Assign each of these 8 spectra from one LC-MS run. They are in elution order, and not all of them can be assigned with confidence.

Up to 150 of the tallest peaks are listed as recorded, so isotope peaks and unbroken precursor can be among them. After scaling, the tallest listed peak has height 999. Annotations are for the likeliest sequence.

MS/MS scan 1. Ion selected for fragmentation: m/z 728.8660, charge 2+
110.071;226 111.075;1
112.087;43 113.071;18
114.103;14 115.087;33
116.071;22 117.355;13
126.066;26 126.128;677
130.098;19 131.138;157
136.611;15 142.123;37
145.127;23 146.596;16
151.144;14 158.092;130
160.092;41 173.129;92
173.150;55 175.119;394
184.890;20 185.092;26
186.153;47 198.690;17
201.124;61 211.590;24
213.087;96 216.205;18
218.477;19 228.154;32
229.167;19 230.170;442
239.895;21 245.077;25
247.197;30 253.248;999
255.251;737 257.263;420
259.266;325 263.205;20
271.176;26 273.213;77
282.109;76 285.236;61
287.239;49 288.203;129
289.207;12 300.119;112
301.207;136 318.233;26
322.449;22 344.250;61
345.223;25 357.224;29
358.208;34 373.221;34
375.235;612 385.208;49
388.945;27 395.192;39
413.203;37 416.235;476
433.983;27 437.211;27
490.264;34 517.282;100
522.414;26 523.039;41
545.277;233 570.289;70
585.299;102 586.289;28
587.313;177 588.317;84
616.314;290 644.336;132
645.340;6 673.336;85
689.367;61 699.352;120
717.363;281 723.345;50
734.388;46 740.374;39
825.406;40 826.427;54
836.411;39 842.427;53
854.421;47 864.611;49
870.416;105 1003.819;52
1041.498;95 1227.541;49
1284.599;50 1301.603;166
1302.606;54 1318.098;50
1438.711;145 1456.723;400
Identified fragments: 175.119 (y1) | 288.203 (y2) | 375.235 (y3) | 490.264 (y4) | 587.313 (y5) | 740.374 (y6) | 1041.498 (y9) | 301.207 (b1) | 416.235 (b2) | 545.277 (b3) | 616.314 (b4) | 717.363 (b5) | 870.416 (b6) | 158.092 (y1-NH3) | 271.176 (y2-NH3) | 357.224 (y3-H2O) | 358.208 (y3-NH3) | 570.289 (y5-NH3) | 723.345 (y6-NH3) | 699.352 (b5-H2O) | 273.213 (a1) | 517.282 (a3) | 588.317 (a4) | 689.367 (a5) | 842.427 (a6) | 1456.723 (p) | 282.109 (internal PDS-H2O) | 300.119 (internal PDS) | 413.203 (internal PDSL) | 110.071 (imm. H) | 112.087 (imm. R-NH3) | 230.170 (cleaved tag) | 126.128 (reporter) | 131.138 (reporter) | 111.075 (imm. H isotope) | 289.207 (y2 isotope)
Assignment: (tmt)-ADEATH(ox)PDSLR
How sure: low, 55%
Other candidates: (tmt)-ADEATHP(ox)DSLR - very low, 20%
The site of the modification is ambiguous.

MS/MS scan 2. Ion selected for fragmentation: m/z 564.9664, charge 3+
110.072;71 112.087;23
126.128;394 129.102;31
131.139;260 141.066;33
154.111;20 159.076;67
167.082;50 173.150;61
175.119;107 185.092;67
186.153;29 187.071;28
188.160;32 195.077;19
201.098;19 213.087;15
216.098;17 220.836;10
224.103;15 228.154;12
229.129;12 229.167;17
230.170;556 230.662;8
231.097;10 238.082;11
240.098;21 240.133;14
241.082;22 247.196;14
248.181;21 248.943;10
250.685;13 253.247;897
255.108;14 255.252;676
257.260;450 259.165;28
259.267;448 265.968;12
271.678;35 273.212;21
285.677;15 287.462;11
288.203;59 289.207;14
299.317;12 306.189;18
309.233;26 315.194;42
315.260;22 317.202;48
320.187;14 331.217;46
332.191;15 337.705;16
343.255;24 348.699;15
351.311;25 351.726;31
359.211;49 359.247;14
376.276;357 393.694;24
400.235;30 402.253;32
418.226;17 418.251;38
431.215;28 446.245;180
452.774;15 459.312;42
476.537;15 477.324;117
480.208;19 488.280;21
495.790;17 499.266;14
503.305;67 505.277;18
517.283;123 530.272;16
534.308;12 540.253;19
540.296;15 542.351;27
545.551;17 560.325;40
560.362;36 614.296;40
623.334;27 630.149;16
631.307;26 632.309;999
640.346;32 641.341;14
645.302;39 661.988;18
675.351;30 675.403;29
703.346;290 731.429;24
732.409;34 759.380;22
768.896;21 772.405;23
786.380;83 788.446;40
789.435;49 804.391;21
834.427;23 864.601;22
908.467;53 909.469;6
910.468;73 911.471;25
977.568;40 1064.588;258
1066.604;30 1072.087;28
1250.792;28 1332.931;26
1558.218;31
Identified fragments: 376.276 (y1) | 477.324 (y2) | 560.362 (y3) | 337.705 (y4²⁺) | 731.429 (y5) | 788.446 (y6) | 317.202 (b1) | 446.245 (b2) | 517.283 (b3) | 632.309 (b4) | 703.346 (b5) | 804.391 (b6) | 359.247 (y1-NH3) | 459.312 (y2-H2O) | 542.351 (y3-H2O) | 271.678 (y3-H2O²⁺) | 499.266 (b3-H2O) | 614.296 (b4-H2O) | 786.380 (b6-H2O) | 418.251 (a2) | 675.351 (a5) | 216.098 (internal TGG) | 255.108 (internal GNT(-h2o)) | 230.170 (cleaved tag) | 126.128 (reporter) | 131.139 (reporter)
Assignment: (tmt)-SEADATTGGNT(-h2o)TK(tmt)
How sure: medium, 75%
Other candidates: (tmt)-SEADATTGGNTT(-h2o)K(tmt) - very low, 10%
The site of the modification is ambiguous.

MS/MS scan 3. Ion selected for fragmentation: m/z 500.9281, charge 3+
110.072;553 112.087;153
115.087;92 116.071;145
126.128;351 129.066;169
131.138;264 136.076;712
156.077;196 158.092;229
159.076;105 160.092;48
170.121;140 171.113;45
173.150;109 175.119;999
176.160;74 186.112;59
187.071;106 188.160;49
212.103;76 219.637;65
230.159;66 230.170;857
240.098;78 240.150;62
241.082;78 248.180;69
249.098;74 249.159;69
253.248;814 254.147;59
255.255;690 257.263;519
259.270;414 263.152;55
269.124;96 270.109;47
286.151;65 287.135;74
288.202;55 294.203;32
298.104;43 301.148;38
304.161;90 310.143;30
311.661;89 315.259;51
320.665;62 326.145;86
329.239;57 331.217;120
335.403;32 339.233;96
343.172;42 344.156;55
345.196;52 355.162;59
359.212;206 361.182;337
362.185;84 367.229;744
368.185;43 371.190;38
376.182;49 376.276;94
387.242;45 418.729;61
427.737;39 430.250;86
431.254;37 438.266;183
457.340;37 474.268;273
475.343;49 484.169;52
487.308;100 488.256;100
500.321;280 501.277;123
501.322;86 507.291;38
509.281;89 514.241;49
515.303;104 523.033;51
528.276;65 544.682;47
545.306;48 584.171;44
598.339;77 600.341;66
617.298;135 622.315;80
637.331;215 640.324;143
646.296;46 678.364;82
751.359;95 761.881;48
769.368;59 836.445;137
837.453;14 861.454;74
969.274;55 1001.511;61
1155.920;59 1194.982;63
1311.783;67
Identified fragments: -
Assignment: no confident match

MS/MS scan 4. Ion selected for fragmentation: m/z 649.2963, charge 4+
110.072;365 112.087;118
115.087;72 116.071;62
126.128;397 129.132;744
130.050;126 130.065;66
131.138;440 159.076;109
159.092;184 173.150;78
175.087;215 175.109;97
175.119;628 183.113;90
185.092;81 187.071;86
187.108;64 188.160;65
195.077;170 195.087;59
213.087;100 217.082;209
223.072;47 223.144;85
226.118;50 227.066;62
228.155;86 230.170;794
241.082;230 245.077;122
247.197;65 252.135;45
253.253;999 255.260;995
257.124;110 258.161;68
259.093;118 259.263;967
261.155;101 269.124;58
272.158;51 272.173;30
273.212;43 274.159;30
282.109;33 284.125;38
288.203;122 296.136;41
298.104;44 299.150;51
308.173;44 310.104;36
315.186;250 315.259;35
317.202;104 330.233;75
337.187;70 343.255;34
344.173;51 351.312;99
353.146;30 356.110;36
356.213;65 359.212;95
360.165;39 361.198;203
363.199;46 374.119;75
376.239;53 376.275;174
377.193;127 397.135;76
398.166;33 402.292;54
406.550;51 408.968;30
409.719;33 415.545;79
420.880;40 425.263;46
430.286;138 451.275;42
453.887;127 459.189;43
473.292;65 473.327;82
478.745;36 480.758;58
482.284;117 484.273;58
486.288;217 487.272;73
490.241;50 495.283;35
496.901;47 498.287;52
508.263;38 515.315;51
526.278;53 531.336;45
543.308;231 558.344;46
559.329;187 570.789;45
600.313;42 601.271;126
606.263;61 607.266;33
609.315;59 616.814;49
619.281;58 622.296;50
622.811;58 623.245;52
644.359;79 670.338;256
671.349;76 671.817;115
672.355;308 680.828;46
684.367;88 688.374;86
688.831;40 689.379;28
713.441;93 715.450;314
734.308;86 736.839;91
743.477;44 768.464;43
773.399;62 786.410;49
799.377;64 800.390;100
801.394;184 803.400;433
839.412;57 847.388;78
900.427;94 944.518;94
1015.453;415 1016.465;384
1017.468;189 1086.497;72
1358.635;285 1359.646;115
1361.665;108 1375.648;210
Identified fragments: 175.119 (y1) | 361.198 (y2) | 490.241 (y3) | 619.281 (y4) | 847.388 (y6) | 359.212 (b1) | 515.315 (b2) | 258.161 (b2²⁺) | 622.811 (b7²⁺) | 415.545 (b7³⁺) | 453.887 (b8³⁺) | 496.901 (b9³⁺) | 344.173 (y2-NH3) | 601.271 (y4-H2O) | 498.287 (b2-NH3) | 684.367 (b3-NH3) | 671.817 (b8-NH3²⁺) | 112.087 (imm. R-NH3) | 159.092 (imm. W) | 230.170 (cleaved tag) | 126.128 (reporter) | 129.132 (reporter) | 131.138 (reporter)
Assignment: (tmt)-ERWEREEDEEQ(deam)VEEEWR at M+1
How sure: medium, 65%
Other candidates: (tmt)-ERWEREEDEEQVEEEWR at M+2 - very low, 15%
Deamidation and a 13C precursor both add about 1 Da.

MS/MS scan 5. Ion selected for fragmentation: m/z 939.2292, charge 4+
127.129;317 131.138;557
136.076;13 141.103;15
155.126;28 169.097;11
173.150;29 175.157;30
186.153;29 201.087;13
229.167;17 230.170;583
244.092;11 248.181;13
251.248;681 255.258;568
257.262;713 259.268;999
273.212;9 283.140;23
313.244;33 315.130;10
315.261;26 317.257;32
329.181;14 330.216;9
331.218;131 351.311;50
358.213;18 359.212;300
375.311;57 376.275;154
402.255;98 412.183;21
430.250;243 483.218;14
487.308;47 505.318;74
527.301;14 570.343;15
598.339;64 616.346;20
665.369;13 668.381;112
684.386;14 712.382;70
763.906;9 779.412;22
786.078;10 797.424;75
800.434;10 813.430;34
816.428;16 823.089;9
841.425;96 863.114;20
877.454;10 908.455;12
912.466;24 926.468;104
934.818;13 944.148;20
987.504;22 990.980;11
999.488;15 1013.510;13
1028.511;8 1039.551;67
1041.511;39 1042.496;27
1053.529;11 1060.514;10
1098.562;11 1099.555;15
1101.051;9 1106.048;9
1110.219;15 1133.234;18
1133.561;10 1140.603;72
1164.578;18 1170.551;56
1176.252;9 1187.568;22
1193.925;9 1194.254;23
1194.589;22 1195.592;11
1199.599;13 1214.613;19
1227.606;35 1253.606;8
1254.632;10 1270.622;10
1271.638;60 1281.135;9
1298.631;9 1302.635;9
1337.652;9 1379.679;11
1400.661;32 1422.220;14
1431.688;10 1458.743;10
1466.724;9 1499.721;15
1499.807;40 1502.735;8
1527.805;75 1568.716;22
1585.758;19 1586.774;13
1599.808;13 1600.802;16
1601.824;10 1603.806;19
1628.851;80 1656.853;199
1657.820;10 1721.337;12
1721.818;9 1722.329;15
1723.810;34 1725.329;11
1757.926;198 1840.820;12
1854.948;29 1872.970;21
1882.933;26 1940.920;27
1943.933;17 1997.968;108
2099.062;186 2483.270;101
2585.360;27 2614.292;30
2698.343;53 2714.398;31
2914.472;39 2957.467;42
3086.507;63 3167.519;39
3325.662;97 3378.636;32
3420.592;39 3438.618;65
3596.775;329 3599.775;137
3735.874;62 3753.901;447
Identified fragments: -
Assignment: unidentified

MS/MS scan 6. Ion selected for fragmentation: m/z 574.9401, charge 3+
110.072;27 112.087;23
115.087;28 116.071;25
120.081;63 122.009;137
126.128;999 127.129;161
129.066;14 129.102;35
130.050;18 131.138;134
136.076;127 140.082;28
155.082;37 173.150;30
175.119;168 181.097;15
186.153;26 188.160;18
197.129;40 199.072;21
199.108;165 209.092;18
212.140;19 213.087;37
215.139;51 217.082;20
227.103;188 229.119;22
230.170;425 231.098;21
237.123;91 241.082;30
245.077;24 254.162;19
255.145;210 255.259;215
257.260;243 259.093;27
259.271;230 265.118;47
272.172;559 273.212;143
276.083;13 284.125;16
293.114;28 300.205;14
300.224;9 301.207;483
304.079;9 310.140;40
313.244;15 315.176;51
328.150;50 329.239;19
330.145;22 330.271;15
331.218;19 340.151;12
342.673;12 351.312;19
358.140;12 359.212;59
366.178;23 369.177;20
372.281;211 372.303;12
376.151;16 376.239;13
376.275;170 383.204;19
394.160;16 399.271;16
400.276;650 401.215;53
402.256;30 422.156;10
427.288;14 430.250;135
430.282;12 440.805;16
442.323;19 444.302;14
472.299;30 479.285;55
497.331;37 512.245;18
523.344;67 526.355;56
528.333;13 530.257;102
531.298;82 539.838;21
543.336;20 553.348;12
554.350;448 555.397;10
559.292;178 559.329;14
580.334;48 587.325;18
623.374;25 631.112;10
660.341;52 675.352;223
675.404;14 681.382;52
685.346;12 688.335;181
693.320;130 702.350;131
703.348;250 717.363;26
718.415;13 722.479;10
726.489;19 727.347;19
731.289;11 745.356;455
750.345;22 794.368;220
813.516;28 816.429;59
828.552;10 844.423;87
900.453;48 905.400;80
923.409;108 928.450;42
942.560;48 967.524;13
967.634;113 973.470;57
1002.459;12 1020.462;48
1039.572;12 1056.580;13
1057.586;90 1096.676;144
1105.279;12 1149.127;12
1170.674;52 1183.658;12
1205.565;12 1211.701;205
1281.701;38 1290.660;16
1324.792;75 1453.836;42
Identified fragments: 175.119 (y1) | 272.172 (y2) | 401.215 (y3) | 530.257 (y4) | 693.320 (y5) | 794.368 (y6) | 923.409 (y7) | 1020.462 (y8) | 301.207 (b1) | 400.276 (b2) | 497.331 (b3) | 554.350 (b4) | 703.348 (b5) | 254.162 (y2-H2O) | 255.145 (y2-NH3) | 383.204 (y3-H2O) | 512.245 (y4-H2O) | 905.400 (y7-H2O) | 1002.459 (y8-H2O) | 273.212 (a1) | 372.281 (a2) | 526.355 (a4) | 675.352 (a5) | 155.082 (internal PG) | 197.129 (internal VP) | 199.108 (internal PE-CO) | 209.092 (internal PE-H2O) | 213.087 (internal ET-H2O) | 227.103 (internal PE) | 231.098 (internal ET) | 237.123 (internal TY-CO) | 241.082 (internal EE-H2O) | 259.093 (internal EE) | 265.118 (internal TY) | 293.114 (internal YE) | 304.079 (internal PGC[+45.9877]) | 310.140 (internal PET-H2O) | 328.150 (internal PET) | 376.151 (internal ETY-H2O) | 394.160 (internal ETY) | 422.156 (internal YEE) | 112.087 (imm. R-NH3) | 136.076 (imm. Y) | 230.170 (cleaved tag) | 126.128 (reporter) | 127.129 (reporter) | 131.138 (reporter)
Assignment: [+229.1629]-AVPGC[+45.9877]PETYEEPR
How sure: fairly high, 90%

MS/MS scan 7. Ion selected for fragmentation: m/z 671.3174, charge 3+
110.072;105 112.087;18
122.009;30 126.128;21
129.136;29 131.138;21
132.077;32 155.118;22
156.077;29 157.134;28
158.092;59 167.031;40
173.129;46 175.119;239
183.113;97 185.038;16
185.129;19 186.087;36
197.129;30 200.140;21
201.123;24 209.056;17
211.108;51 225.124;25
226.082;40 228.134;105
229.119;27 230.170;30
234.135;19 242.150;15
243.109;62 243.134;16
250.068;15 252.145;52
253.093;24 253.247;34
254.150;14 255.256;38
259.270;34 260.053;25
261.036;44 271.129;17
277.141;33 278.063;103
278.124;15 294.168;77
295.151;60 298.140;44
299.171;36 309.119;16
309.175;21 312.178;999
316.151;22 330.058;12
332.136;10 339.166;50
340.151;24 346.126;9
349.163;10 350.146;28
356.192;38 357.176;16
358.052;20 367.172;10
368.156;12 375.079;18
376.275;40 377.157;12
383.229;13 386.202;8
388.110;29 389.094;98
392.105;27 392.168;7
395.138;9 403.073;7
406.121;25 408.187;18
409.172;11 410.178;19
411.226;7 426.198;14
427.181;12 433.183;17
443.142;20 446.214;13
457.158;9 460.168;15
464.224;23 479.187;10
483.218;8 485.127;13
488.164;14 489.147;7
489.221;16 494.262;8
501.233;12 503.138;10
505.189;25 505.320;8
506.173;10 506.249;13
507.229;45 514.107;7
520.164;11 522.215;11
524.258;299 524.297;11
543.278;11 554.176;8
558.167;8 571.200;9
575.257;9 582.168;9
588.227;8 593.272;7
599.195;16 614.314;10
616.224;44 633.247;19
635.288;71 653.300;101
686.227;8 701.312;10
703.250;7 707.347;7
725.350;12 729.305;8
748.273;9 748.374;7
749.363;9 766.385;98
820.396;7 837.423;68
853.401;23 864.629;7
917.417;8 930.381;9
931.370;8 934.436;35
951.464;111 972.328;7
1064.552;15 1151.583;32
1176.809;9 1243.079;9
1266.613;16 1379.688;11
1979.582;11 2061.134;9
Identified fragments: 175.119 (y1) | 312.178 (y2) | 524.258 (y4) | 653.300 (y5) | 766.385 (y6) | 837.423 (y7) | 951.464 (y8) | 1064.552 (y9) | 1151.583 (y10) | 1266.613 (y11) | 1379.688 (y12) | 228.134 (b2) | 356.192 (b3) | 505.189 (b4) | 633.247 (b5) | 158.092 (y1-NH3) | 294.168 (y2-H2O) | 295.151 (y2-NH3) | 410.178 (y3-NH3) | 506.249 (y4-H2O) | 507.229 (y4-NH3) | 635.288 (y5-H2O) | 748.374 (y6-H2O) | 749.363 (y6-NH3) | 820.396 (y7-NH3) | 934.436 (y8-NH3) | 211.108 (b2-NH3) | 339.166 (b3-NH3) | 488.164 (b4-NH3) | 616.224 (b5-NH3) | 729.305 (b6-NH3) | 930.381 (b8-H2O) | 931.370 (b8-NH3) | 200.140 (a2) | 157.134 (internal AL-CO) | 173.129 (internal SI-CO) | 183.113 (internal SI-H2O) | 185.129 (internal AL) | 186.087 (internal NA) | 201.123 (internal SI) | 225.124 (internal LE-H2O) | 229.119 (internal LD) | 242.150 (internal QL) | 243.109 (internal NQ) | 243.134 (internal LE) | 250.068 (internal QC[+45.9877]-CO) | 253.093 (internal DH) | 278.063 (internal QC[+45.9877]) | 298.140 (internal LDS-H2O) | 299.171 (internal INA) | 316.151 (internal LDS) | 350.146 (internal PDH) | 357.176 (internal QLD) | 386.202 (internal SINA) | 392.105 (internal NQC[+45.9877]) | 406.121 (internal QC[+45.9877]Q) | 411.226 (internal ALEP) | 479.187 (internal EPDH) | 506.173 (internal C[+45.9877]QLD) | 520.164 (internal NQC[+45.9877]Q) | 110.072 (imm. H) | 112.087 (imm. R-NH3) | 126.128 (reporter) | 129.136 (reporter) | 131.138 (reporter)
Assignment: LNQC[+45.9877]QLDSINALEPDHR
How sure: fairly high, 90%

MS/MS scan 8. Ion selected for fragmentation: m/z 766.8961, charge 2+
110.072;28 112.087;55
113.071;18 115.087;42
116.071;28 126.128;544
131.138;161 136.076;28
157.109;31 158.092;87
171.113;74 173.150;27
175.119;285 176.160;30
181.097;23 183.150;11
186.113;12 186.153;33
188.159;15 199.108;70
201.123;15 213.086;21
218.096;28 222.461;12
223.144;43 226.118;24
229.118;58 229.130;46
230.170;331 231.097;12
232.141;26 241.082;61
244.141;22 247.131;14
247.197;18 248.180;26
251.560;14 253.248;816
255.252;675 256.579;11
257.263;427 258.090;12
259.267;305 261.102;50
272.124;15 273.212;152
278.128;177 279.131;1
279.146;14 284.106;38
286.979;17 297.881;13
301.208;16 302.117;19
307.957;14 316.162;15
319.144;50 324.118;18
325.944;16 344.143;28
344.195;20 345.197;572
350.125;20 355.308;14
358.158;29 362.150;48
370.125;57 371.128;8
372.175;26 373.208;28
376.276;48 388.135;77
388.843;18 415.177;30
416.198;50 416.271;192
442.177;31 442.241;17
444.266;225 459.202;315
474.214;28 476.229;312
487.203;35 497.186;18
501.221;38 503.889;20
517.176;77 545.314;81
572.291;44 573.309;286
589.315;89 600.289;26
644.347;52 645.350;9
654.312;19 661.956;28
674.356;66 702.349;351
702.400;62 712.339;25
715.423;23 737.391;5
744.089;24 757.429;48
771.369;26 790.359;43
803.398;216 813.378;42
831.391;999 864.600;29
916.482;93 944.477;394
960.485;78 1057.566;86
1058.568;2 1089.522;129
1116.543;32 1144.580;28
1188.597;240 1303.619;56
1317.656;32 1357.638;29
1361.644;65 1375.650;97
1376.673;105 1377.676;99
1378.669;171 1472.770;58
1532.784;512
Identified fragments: 175.119 (y1) | 278.128 (y2) | 476.229 (y4) | 589.315 (y5) | 702.400 (y6) | 960.485 (y8) | 1089.522 (y9) | 1188.597 (y10) | 345.197 (b1) | 444.266 (b2) | 573.309 (b3) | 702.349 (b4) | 831.391 (b5) | 944.477 (b6) | 1057.566 (b7) | 157.109 (y1-H2O) | 158.092 (y1-NH3) | 261.102 (y2-NH3) | 362.150 (y3-NH3) | 459.202 (y4-NH3) | 572.291 (y5-NH3) | 813.378 (b5-H2O) | 416.271 (a2) | 545.314 (a3) | 674.356 (a4) | 803.398 (a5) | 916.482 (a6) | 1532.784 (p) | 171.113 (internal PT-CO) | 181.097 (internal PT-H2O) | 199.108 (internal PT) | 201.123 (internal VE-CO) | 229.118 (internal VE) | 284.106 (internal PTC-H2O) | 302.117 (internal PTC) | 358.158 (internal VEE) | 370.125 (internal EEE-H2O) | 372.175 (internal EEI) | 388.135 (internal EEE) | 487.203 (internal VEEE) | 501.221 (internal EEEI) | 112.087 (imm. R-NH3) | 230.170 (cleaved tag) | 126.128 (reporter) | 131.138 (reporter) | 279.131 (y2 isotope) | 371.128 (internal EEE-H2O isotope) | 1058.568 (b7 isotope)
Assignment: [+229.1629]-DVEEEIIPTCR
How sure: fairly high, 90%

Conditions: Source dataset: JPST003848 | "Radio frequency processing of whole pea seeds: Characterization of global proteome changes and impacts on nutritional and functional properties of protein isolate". Derived from Lathyrus oleraceus subsp. oleraceus. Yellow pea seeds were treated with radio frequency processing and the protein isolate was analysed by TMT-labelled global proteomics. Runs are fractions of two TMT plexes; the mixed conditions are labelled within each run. The sample: material: seed protein isolate. Digestion of the proteins employed trypsin. Analysis was carried out on Q Exactive.